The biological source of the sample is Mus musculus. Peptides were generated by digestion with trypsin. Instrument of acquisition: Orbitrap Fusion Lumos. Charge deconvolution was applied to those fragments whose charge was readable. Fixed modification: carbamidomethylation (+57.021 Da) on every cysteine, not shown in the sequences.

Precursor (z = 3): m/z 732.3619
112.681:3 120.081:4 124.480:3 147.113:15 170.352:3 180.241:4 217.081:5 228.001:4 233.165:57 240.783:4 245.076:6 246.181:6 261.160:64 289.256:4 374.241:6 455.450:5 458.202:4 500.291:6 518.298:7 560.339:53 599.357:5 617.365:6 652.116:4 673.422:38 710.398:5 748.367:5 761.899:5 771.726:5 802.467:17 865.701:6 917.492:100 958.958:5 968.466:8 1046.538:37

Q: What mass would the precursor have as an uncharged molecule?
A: 2194.064 Da; that is (m/z − 1.00728) times 3.

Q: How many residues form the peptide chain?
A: 20 residues long.

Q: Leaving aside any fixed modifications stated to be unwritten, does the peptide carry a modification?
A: No, none.

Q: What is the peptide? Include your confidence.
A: FIIGSVSEDNSEDEISNLVK (confident)

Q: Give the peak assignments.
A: y8 917.49, b2 261.16, a2 233.17, y5 560.34, y6 673.42, y9 1046.54, y7 802.47, y1 147.11, b5 518.30, y2 246.18, b6 617.37, b3 374.24, b5-H2O 500.29, internal ED 245.08, y18-H2O++ 958.96, internal SE 217.08, b6-H2O 599.36, imm F 120.08

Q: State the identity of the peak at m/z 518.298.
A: m/z 518.298 = b5; the first 5 residues (FIIGS), charge 1+.

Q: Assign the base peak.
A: m/z 917.492 is due to y8, that is, the last 8 residues (DEISNLVK), charge 1+.

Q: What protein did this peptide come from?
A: Acetyl-CoA carboxylase 1 (Acaca, Q5SWU9), residues 19 to 38.

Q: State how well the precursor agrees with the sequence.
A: Theoretical m/z 732.3620; mass error -0.1 ppm.